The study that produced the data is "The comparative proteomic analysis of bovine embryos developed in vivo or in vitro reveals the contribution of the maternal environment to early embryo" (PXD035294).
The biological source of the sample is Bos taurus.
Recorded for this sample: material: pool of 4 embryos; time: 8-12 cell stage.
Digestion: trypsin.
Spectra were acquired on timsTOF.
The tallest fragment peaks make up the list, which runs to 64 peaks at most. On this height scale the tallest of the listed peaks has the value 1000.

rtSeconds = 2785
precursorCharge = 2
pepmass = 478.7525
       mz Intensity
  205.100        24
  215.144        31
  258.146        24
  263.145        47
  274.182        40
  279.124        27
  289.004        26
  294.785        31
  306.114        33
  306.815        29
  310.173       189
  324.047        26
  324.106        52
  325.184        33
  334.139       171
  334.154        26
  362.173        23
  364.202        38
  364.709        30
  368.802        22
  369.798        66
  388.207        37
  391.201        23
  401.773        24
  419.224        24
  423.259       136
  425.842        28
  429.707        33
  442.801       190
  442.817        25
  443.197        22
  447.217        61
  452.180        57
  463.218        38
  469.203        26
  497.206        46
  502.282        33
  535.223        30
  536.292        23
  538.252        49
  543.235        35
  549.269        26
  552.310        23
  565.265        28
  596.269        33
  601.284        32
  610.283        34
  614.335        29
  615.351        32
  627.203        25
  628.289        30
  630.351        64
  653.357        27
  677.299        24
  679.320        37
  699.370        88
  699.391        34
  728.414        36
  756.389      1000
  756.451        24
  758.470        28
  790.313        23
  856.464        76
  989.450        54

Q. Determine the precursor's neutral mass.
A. Taking the proton mass 1.00728 off the m/z and then multiplying by 2 gives 955.490 Da.

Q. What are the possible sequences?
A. TVGFELYK - strong, 90%

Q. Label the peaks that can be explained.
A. 258.146 (b3+); 310.173 (y2+); 334.139 (internal GFE); 419.224 (y7-H2O++); 423.259 (y3+); 552.310 (y4+); 699.370 (y5+); 756.389 (y6+)